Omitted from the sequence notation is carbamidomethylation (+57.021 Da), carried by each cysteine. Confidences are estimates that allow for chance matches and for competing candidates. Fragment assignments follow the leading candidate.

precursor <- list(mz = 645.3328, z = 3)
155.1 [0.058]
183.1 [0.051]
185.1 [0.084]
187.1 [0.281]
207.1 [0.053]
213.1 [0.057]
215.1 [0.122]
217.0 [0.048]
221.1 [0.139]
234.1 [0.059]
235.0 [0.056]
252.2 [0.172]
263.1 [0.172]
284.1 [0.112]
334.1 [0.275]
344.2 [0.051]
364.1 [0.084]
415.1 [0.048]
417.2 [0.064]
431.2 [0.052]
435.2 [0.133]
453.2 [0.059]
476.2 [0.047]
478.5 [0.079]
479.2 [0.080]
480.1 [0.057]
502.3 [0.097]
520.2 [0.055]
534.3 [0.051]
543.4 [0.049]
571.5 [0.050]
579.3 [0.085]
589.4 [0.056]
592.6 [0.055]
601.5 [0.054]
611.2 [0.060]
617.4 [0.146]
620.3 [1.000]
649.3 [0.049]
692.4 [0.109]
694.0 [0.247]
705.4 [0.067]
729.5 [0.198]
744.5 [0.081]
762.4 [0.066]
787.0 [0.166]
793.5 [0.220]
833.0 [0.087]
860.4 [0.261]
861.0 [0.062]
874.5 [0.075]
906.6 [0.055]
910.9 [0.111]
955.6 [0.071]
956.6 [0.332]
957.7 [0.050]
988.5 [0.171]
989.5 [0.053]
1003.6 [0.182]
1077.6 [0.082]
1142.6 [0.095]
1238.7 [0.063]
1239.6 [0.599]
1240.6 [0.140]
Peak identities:
y1 155.1
a2 187.1
b2 215.1
y2 252.2
a3 334.1
b3-H2O 344.2
a5 520.2
y9-H2O++ 534.3
y9++ 543.4
y11++ 620.3
y12++ 694.0
y13++ 729.5
y6 744.5
y14++ 787.0
b15-H2O++ 833.0
y15++ 860.4
y16++ 910.9
y8 956.6
y8 M+1 957.7
y10 1142.6
y11 1239.6
y11 M+1 1240.6
Peptide call: ITFDAFPGEPDK(+8)ELNPK(+8) [secure, 99%]
Mods: a heavy SILAC label on K12 and a heavy SILAC label on K17 | Chemical formula: C76[13C]12H132N16[15N]4O28 | Error: -2.0 ppm | Bond coverage: 12 of 16 | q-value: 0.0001 | Order not shown by the fragments: P10-D11, K12-N15

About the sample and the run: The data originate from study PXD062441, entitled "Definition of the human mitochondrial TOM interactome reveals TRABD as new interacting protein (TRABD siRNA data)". Source organism: Homo sapiens. Sample details: strain: HEK293 Flp-In T-REx; material: whole cell lysate; medium: SILAC DMEM high glucose with 10% dialyzed FBS; time: 72 h after siRNA transfection; silac mix: TRABD siRNA versus non-targeting siRNA. The digesting enzyme was trypsin. Spectra from Orbitrap Ascend, fragmentation method HCD. Expect fragment mass errors of up to 0.5 m/z.